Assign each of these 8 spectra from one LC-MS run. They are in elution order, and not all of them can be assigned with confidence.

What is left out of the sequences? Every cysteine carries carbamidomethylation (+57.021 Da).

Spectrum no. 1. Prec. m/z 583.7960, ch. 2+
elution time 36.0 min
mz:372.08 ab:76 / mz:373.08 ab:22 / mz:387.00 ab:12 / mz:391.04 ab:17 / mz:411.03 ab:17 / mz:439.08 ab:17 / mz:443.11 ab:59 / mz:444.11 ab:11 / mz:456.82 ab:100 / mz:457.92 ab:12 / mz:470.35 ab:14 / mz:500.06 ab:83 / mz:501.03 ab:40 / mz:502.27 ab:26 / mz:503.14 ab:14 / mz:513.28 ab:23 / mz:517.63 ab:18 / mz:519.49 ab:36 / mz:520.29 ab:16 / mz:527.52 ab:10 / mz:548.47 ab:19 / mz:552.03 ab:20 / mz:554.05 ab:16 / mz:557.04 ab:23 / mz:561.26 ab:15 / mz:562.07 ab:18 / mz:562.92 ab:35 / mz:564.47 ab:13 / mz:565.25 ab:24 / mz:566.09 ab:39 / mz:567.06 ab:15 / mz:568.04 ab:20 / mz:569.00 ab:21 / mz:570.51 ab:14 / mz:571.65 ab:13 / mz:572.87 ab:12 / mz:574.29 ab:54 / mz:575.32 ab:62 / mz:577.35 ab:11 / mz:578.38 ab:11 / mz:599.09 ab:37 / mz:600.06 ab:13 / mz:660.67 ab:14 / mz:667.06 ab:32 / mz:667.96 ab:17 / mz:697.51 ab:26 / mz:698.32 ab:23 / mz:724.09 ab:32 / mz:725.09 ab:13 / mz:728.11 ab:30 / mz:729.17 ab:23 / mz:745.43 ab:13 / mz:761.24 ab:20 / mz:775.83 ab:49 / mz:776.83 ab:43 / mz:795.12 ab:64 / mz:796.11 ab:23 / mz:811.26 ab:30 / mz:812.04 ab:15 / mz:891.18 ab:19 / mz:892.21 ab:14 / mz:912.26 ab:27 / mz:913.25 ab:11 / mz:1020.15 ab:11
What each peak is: y3 372.08; y4 443.11; y5 500.06; y6 599.09; y7 728.11; y8 891.18; y9 2+ 519.49; b4 439.08; b5 568.04; b6 667.06; b7 724.09; b8 795.12; a4 411.03; y3 isotope 373.08; y4 isotope 444.11; y6 isotope 600.06; b6 isotope 667.96; b7 isotope 725.09; b8 isotope 796.11
Possible identities:
- AGFYEVGAPQK: confident

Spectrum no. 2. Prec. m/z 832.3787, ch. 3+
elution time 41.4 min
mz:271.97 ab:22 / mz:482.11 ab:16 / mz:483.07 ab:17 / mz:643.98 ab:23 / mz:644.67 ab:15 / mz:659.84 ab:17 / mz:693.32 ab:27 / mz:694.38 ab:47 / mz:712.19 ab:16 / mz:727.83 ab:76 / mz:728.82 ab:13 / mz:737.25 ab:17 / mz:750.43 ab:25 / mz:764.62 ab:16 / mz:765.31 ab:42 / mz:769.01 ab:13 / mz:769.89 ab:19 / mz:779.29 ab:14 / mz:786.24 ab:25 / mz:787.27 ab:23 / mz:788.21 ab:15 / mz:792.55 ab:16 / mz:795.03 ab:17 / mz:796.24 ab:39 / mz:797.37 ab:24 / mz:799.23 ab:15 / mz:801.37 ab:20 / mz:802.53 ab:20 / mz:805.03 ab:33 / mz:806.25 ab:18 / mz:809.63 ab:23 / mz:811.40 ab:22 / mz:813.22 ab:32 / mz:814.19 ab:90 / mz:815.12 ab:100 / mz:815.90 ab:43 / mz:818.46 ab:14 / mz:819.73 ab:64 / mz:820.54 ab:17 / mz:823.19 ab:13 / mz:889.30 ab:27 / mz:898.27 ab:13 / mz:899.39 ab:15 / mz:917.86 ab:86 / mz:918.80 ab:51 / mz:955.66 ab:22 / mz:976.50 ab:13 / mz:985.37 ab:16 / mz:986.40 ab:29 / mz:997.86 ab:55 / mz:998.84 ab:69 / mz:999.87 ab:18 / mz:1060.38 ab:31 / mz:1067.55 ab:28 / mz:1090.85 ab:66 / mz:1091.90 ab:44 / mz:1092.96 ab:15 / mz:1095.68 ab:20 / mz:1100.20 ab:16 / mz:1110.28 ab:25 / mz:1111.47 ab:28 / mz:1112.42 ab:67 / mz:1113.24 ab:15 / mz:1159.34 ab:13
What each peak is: y11 2+ 644.67; y16 2+ 889.30; y17 2+ 917.86; y19 2+ 1090.85; y19 3+ 727.83; y20 3+ 765.31; b20 2+ 1112.42; b7-H2O or y14-H2O 2+ 786.24; y18 2+ or b18 2+ 997.86
Possible identities:
- EAIWCGSTNSTTEEGKELNDPR selected as M+1: probable

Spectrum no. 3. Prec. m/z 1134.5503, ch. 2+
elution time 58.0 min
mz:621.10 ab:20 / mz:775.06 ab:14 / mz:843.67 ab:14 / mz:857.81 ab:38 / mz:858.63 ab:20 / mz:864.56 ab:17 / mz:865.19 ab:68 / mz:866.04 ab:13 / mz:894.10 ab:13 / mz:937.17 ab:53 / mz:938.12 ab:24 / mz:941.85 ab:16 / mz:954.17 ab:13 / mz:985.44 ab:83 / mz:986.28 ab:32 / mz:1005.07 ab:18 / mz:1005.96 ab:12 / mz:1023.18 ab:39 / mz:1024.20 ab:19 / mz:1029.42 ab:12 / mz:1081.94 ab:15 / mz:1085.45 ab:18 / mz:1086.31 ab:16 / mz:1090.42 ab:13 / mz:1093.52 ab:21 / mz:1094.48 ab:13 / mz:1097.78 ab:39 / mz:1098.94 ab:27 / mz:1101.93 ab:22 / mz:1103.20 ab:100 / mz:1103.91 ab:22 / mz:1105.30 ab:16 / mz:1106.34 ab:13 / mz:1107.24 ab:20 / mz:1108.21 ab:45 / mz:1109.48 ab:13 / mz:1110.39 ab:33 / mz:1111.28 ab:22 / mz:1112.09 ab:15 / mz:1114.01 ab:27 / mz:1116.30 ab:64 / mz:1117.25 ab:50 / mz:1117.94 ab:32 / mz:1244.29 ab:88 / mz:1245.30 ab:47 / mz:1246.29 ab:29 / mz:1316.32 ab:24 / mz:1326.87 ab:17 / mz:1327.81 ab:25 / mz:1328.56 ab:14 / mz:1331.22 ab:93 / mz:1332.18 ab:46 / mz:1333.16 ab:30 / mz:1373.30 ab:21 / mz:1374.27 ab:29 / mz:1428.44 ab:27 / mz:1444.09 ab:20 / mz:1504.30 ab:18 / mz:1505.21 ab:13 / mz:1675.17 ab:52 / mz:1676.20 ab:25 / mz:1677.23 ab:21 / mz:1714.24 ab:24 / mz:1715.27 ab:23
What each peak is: y7 621.10
Possible identities:
- LTQGYEAMEPDVQAISASAASK selected as M+1: unlikely
- PM[Oxidation]RNDTYLTHSGSLRNSFR: unlikely

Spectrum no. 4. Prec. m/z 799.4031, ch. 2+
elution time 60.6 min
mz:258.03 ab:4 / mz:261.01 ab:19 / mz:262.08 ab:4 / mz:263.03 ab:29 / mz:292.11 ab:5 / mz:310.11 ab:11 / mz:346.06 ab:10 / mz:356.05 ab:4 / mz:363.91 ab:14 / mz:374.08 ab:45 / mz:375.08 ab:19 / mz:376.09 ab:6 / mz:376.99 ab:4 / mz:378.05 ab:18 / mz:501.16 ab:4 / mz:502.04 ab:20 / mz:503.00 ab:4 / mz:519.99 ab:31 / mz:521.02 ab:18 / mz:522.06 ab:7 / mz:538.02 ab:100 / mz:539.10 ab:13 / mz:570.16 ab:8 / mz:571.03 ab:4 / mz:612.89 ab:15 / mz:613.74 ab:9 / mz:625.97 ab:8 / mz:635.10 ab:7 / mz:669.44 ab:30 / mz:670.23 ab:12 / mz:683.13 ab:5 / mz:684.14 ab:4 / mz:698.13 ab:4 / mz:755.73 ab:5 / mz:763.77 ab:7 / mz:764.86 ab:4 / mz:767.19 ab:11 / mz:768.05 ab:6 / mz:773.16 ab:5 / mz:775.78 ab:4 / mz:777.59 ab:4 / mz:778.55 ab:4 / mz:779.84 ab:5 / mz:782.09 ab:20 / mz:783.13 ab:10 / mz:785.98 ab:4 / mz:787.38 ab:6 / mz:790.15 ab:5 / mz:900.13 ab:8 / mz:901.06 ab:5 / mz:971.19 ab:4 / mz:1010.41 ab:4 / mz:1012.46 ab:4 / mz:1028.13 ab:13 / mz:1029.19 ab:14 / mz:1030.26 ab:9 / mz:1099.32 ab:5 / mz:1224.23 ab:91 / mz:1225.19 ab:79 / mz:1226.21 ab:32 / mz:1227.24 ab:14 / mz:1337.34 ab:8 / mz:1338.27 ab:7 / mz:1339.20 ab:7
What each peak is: y8 900.13; y9 971.19; y10 1028.13; y12 1224.23; y12 2+ 612.89; y13 1337.34; y13 2+ 669.44; b2 261.01; b3 374.08; b5 570.16; b7 698.13; y7-NH3 782.09; y10-H2O 1010.41; b3-H2O 356.05; a3 346.06; y7-NH3 isotope 783.13; y8 isotope 901.06; y12 isotope 1225.19; y13 isotope 1338.27
Possible identities:
- M[Oxidation]ILPVGATSFSEAMK: unlikely

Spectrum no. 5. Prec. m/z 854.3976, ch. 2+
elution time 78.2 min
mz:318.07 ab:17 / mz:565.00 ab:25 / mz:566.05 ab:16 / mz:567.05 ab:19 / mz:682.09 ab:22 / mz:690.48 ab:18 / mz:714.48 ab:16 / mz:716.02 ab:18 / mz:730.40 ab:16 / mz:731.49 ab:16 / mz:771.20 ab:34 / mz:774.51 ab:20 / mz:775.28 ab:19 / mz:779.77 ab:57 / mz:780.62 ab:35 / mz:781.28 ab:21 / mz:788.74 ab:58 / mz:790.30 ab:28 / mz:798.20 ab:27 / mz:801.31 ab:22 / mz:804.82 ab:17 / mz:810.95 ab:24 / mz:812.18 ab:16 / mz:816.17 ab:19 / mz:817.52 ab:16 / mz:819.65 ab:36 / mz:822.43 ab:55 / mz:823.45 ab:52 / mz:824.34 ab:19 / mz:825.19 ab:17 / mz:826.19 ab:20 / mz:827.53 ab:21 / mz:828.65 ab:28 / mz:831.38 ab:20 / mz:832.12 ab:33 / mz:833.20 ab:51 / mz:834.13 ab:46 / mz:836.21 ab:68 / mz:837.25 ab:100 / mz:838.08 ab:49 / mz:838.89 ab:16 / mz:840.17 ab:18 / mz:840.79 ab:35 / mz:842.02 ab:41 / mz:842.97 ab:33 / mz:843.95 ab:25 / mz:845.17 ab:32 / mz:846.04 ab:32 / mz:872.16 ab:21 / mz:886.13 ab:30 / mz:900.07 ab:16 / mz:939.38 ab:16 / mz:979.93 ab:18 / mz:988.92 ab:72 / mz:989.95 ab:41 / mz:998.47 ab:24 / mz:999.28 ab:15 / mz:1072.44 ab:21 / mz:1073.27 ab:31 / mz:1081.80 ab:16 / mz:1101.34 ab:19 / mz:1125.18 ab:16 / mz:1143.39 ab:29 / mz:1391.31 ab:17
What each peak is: -
Possible identities: not identified

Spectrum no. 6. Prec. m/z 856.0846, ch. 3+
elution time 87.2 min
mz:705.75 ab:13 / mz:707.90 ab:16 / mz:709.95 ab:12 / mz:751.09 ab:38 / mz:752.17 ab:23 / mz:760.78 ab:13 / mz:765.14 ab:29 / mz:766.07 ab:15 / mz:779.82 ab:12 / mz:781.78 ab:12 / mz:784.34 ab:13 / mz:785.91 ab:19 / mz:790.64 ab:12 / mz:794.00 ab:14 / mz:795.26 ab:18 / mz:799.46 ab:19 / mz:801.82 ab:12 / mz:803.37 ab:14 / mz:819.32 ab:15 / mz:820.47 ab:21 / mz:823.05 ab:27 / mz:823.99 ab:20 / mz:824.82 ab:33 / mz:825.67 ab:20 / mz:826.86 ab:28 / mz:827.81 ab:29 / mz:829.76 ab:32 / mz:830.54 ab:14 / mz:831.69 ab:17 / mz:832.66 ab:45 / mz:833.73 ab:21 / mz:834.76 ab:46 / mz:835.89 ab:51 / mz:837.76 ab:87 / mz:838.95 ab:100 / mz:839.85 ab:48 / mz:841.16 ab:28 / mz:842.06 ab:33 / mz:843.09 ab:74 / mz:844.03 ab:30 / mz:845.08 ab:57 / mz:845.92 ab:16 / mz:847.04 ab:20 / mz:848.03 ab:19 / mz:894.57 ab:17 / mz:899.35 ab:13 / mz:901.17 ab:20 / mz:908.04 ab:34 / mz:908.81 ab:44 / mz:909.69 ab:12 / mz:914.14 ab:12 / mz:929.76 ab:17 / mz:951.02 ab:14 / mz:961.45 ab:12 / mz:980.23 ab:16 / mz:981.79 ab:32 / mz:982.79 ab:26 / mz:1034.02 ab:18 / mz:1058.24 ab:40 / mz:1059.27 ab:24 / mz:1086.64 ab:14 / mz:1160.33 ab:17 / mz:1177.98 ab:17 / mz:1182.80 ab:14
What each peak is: -
Possible identities: no reliable match

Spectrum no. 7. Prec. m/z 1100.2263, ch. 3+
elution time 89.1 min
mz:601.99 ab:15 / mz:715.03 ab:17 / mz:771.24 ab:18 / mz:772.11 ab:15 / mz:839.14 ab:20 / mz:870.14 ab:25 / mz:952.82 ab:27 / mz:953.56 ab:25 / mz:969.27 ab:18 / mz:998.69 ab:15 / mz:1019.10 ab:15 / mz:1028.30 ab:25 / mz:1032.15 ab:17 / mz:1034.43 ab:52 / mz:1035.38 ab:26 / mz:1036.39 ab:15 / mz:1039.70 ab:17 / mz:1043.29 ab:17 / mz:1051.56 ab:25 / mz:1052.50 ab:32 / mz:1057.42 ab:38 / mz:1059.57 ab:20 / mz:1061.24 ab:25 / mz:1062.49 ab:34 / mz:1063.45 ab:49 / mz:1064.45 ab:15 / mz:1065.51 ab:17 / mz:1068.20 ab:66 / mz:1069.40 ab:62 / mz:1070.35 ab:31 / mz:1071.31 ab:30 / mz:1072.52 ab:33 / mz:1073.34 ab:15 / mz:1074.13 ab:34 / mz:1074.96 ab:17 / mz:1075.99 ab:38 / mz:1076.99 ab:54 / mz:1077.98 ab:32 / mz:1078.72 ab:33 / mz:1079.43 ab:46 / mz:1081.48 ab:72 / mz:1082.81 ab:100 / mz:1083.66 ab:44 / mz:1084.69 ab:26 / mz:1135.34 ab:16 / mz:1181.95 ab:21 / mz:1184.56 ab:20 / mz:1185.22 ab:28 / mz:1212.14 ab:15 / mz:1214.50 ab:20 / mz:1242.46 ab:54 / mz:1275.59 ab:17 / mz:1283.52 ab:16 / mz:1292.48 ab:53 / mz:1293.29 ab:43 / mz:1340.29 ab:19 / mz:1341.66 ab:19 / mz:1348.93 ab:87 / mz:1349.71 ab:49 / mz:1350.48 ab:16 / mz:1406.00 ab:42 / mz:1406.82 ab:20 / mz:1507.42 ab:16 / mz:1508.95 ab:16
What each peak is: y8 771.24; y20 2+ 1034.43; y23 2+ 1185.22; y24 2+ 1242.46; y25 2+ 1292.48; y27 2+ 1406.00; b27 2+ 1348.93; y21-H2O 2+ 1061.24
Possible identities:
- AGGVGM[Oxidation]ILTNTEAYGEELVADAHLVPAASLGQK: probable

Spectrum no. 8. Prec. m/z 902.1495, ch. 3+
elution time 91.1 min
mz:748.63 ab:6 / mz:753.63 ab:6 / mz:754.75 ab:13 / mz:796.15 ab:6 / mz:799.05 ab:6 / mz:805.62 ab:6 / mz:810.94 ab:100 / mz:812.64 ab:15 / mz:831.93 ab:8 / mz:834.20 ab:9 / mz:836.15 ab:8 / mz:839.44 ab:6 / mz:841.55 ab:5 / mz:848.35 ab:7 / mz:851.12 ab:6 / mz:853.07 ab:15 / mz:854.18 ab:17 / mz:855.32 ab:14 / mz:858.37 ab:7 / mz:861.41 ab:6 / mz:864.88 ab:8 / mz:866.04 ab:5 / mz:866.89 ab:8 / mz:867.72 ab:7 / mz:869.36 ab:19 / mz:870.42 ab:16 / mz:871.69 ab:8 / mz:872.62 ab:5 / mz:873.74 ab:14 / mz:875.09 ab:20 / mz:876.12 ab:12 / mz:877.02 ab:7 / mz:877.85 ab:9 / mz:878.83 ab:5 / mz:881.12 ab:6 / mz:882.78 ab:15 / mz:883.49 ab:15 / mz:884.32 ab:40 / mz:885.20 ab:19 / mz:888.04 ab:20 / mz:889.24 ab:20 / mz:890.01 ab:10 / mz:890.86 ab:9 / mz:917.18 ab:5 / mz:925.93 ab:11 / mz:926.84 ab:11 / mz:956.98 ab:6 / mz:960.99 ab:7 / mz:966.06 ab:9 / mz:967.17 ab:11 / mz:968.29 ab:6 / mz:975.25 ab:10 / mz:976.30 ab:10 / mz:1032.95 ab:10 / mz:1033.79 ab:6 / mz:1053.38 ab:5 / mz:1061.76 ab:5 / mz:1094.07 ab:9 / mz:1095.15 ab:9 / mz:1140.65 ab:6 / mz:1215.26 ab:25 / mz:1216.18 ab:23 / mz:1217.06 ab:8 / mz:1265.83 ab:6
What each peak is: -
Possible identities: none found

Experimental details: Protease used: trypsin. The spectra were recorded with CID fragmentation. Fragment tolerance: 0.5 m/z.